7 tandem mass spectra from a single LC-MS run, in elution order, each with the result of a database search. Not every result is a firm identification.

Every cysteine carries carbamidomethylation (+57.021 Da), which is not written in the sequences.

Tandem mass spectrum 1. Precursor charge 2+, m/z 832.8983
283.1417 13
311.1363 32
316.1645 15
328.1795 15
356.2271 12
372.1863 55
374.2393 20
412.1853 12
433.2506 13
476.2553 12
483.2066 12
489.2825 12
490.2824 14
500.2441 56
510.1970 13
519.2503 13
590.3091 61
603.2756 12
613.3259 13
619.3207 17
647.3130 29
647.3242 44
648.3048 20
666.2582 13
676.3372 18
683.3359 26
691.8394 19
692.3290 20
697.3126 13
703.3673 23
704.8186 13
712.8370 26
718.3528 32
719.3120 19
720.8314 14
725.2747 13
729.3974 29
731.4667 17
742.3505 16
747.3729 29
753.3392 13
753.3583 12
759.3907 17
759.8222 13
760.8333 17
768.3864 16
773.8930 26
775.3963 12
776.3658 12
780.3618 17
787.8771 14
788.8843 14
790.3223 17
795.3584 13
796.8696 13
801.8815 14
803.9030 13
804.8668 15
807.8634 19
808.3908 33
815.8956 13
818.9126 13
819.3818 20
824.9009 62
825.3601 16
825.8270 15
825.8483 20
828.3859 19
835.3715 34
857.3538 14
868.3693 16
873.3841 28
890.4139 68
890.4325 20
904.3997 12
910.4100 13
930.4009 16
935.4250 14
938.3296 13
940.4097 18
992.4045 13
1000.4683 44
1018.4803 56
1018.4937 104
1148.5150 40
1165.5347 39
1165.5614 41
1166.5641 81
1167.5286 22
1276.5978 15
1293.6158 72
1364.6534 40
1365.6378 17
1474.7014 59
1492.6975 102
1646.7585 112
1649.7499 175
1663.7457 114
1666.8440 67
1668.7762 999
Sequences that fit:
1. TAQAQFQN(deam)GQTDQVK 75%
2. TAQAQFQ(deam)NGQTDQVK 10%
3. TAQAQFQNGQ(deam)TDQVK 10%
Neutral mass: 1663.782 Da
Explained peaks under the best match: b3-H2O at 283.1417; y3-H2O at 356.2271; b4 at 372.1863; y3 at 374.2393; b5 at 500.2441; y5 at 590.3091; a6 at 619.3207; b6 at 647.3130; y7 at 775.3963; b8-NH3 at 873.3841; b8 at 890.4139; b9-NH3 at 930.4009; y9-H2O at 1000.4683; y9 at 1018.4803; y10-NH3 at 1148.5150; y10 at 1165.5614; y11-NH3 at 1276.5978; y11 at 1293.6158; y12 at 1364.6534; y13-H2O at 1474.7014; y13 at 1492.6975

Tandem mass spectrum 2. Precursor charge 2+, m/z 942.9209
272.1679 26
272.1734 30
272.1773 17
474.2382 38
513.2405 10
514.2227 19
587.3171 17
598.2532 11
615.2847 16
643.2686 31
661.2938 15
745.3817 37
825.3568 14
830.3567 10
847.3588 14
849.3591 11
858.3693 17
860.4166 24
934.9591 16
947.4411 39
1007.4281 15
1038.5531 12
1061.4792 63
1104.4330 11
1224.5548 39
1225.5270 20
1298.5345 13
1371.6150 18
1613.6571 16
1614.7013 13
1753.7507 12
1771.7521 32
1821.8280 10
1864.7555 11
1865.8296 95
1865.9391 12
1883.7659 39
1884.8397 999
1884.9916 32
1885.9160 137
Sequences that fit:
1. LGGGNN(deam)FYNSN(deam)GTLSDPR 50%
2. LGGGN(deam)NFYNSN(deam)GTLSDPR 45%
Neutral mass: 1883.827 Da
Explained peaks under the best match: y2 at 272.1734; y4 at 474.2382; b6 at 514.2227; y5 at 587.3171; b7 at 661.2938; y7 at 745.3817; y16-NH3 2+ at 849.3591; y8 at 860.4166; y9 at 947.4411; b10-H2O at 1007.4281; y10 at 1061.4792; y11 at 1224.5548; b13 at 1298.5345; y12 at 1371.6150; b16 at 1613.6571; y17-H2O at 1753.7507; y17 at 1771.7521; p at 1884.8397

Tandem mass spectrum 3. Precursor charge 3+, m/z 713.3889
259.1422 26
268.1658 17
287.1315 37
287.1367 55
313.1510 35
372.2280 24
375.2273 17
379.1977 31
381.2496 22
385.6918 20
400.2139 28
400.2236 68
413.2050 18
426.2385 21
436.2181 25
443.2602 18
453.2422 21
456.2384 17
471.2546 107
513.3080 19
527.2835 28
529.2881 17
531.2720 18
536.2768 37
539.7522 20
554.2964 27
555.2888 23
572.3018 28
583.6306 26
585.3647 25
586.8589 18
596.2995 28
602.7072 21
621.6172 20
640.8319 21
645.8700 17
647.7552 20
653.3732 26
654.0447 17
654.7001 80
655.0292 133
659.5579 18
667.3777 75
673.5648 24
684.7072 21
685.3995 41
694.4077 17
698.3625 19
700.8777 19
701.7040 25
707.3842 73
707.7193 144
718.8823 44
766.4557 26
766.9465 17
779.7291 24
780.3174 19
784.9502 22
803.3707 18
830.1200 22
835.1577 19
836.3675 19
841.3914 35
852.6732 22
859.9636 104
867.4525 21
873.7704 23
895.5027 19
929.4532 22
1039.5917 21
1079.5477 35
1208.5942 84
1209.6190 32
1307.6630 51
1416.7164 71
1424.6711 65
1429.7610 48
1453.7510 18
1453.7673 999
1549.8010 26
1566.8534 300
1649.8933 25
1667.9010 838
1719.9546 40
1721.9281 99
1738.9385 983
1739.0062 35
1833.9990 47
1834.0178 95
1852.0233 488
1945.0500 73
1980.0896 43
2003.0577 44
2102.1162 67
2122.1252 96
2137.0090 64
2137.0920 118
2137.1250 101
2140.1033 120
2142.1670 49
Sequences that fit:
1. TGQLATIPISDQ(deam)GRNPIEVK 60%
2. TGQIATIPISDQ(deam)GRNPIEVK 15%
3. TGQLATIPISDQGRN(deam)PIEVK 15%
4. something else 10%
Neutral mass: 2137.145 Da
Explained peaks under the best match: a3 at 259.1422; b3 at 287.1367; a4 at 372.2280; y3 at 375.2273; b4 at 400.2236; internal-PISD at 413.2050; a5 at 443.2602; b5-H2O at 453.2422; b5 at 471.2546; b6-H2O at 554.2964; b6 at 572.3018; y5 at 585.3647; b7-H2O at 667.3777; b7 at 685.3995; p-H2O 3+ at 707.3842; p-NH3 3+ at 707.7193; y13-NH3 2+ at 718.8823; y8-NH3 at 895.5027; b12-H2O at 1208.5942; b12-NH3 at 1209.6190; y13 at 1453.7673; y14-NH3 at 1549.8010; y14 at 1566.8534; y15-H2O at 1649.8933; y15 at 1667.9010; y16-NH3 at 1721.9281; y16 at 1738.9385; y17-H2O at 1833.9990; y17 at 1852.0233; y18 at 1980.0896

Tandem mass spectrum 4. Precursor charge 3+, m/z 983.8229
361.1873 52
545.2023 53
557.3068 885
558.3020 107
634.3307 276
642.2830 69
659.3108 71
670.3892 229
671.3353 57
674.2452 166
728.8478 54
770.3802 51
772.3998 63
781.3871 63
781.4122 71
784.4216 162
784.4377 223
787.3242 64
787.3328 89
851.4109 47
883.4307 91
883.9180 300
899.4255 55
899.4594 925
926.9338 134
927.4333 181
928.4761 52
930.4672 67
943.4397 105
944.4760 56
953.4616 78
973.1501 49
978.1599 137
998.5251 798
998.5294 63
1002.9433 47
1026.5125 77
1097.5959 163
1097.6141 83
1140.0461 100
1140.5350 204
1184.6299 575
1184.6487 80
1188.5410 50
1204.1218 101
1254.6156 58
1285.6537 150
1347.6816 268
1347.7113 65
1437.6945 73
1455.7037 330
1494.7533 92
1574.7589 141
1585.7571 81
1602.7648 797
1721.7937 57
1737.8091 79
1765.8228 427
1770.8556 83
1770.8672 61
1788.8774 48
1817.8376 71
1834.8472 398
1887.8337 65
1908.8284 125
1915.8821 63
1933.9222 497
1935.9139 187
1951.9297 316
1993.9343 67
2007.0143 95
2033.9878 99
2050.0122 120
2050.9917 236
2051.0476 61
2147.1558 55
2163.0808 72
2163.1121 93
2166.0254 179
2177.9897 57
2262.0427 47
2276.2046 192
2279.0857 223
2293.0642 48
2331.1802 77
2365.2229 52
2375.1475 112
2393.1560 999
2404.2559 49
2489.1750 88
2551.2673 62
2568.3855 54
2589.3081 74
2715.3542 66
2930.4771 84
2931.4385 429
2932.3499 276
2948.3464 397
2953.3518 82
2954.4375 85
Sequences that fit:
1. AYM(ox)YQ(deam)IRPTISNFYSVVDNLPVGER 98%
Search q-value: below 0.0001
Neutral mass: 2948.447 Da
Explained peaks: y3 at 361.1873; b4 at 545.2023; y5 at 557.3068; y6 at 670.3892; b11 2+ at 671.3353; b5 at 674.2452; y7 at 784.4377; b6 at 787.3328; b14 2+ at 883.4307; y8 at 899.4594; b15 2+ at 926.9338; b15 2+ M+1 at 927.4333; b7 at 943.4397; p-NH3 3+ at 978.1599; y9 at 998.5251; y10 at 1097.5959; b19 2+ at 1140.5350; y11 at 1184.6299; b10 at 1254.6156; y12 at 1347.6816; b12-H2O at 1437.6945; b12 at 1455.7037; y13 at 1494.7533; b13-NH3 at 1585.7571; b13 at 1602.7648; b14 at 1765.8228; b15-H2O at 1834.8472; b16-H2O at 1933.9222; b16 at 1951.9297; y18 at 2007.0143; b17-NH3 at 2033.9878; b17 at 2050.9917; y19 at 2163.1121; b18 at 2166.0254; b19-H2O at 2262.0427; y20 at 2276.2046; b20-H2O at 2375.1475; b20 at 2393.1560; y22-NH3 at 2551.2673; b22 at 2589.3081; y23 at 2715.3542

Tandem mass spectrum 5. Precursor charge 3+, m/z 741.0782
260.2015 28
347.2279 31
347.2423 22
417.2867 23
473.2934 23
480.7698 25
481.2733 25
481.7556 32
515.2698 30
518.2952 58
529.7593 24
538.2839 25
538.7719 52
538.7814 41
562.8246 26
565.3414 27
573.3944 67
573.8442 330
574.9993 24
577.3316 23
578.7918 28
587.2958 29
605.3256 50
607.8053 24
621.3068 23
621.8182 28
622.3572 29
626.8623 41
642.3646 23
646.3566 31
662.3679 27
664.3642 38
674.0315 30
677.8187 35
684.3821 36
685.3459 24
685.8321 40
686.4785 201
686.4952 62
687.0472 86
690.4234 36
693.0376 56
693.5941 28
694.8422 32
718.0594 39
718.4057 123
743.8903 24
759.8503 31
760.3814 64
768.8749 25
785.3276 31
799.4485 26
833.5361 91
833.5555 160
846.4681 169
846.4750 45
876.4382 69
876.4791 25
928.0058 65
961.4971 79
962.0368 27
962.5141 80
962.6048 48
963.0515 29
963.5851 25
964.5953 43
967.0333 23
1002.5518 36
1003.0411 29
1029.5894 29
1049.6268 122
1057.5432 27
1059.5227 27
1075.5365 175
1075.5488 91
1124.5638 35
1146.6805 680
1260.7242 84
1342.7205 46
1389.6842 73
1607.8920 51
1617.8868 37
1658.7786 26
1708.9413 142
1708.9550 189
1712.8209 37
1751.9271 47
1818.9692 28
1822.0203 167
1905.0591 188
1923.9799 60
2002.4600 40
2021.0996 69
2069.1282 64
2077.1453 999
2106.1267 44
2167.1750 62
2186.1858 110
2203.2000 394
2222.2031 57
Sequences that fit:
1. SIKEFLQN(deam)NPSEFILLSIK 95%
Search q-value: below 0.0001
Neutral mass: 2220.213 Da
Explained peaks: y2 at 260.2015; y3 at 347.2279; y7 2+ at 417.2867; y8-NH3 2+ at 473.2934; internal-IKEF at 518.2952; b9-NH3 2+ at 529.7593; b9 2+ at 538.2839; y5 at 573.3944; y10 2+ at 573.8442; b5 at 605.3256; b11-H2O 2+ at 621.3068; y11-NH3 2+ at 622.3572; b12-H2O 2+ at 685.8321; y6 at 686.4785; a6 at 690.4234; b12 2+ at 694.8422; b6 at 718.4057; y13-NH3 2+ at 743.8903; b13-NH3 2+ at 759.8503; y7 at 833.5555; b7 at 846.4750; b8 at 961.4971; y8 at 962.6048; y17-NH3 2+ at 1002.5518; y9 at 1049.6268; b9-H2O at 1057.5432; b9 at 1075.5365; y10 at 1146.6805; y11 at 1260.7242; y17 at 2021.0996

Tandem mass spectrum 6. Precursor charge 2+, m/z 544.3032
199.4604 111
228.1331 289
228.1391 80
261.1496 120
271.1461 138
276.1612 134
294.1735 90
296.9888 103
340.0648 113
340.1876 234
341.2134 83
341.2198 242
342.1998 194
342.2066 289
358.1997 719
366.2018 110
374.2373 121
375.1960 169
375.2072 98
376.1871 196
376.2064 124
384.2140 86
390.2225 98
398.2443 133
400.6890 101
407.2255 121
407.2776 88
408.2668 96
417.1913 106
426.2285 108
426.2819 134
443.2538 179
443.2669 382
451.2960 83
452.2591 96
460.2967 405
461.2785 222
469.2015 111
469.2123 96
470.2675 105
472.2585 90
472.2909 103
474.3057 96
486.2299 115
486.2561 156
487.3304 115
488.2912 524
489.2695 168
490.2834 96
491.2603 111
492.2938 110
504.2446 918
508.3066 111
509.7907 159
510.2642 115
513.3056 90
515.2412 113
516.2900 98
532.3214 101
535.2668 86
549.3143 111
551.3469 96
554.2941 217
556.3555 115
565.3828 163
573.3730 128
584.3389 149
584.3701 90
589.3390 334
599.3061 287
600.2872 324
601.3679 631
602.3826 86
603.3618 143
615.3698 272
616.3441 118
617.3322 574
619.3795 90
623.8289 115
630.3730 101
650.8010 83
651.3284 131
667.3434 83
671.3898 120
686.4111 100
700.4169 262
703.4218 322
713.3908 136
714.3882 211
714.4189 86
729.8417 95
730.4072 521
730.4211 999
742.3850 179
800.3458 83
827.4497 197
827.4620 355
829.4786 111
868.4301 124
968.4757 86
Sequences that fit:
1. ILNFLQ(deam)PIE 75%
2. ILN(deam)FLQPIE 20%
Neutral mass: 1086.592 Da
Explained peaks under the best match: y2 at 261.1496; y3-H2O at 340.1876; b3 at 341.2198; y3 at 358.1997; internal-LNF at 375.2072; a4 at 460.2967; b4-H2O at 470.2675; b4 at 488.2912; internal-NFLQ(deam) at 504.2446; b5-NH3 at 584.3389; b5 at 601.3679; b6-NH3 at 713.3908; b6 at 730.4072; b7 at 827.4620

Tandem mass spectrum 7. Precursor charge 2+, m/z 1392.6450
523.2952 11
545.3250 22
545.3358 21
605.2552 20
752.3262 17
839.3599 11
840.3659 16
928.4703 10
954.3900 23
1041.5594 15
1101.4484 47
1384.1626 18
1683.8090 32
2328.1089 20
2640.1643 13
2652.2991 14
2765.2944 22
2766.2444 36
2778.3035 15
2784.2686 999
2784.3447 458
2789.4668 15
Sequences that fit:
1. GVADDFFSDFPQSSNQ(deam)LYGYLEGVK 30%
2. GVADDFFSDFPQ(deam)SSNQLYGYLEGVK 30%
3. GVADDFFSDFPQSSN(deam)QLYGYLEGVK 20%
4. something else 20%
Neutral mass: 2783.275 Da
Explained peaks under the best match: y5 at 545.3250; b6 at 605.2552; b7 at 752.3262; b8 at 839.3599; y8 at 928.4703; b9 at 954.3900; y9 at 1041.5594; b10 at 1101.4484; y15 at 1683.8090; p at 2784.2686

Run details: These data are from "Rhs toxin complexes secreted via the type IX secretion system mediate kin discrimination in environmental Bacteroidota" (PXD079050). Taxon: Chryseobacterium nematophagum. Sample details: material: culture supernatant (secreted proteins); genotype: wild type; time: overnight culture; extract: TCA precipitation. Enzymatic digestion was performed using trypsin. Measurements were performed with timsTOF HT as the instrument.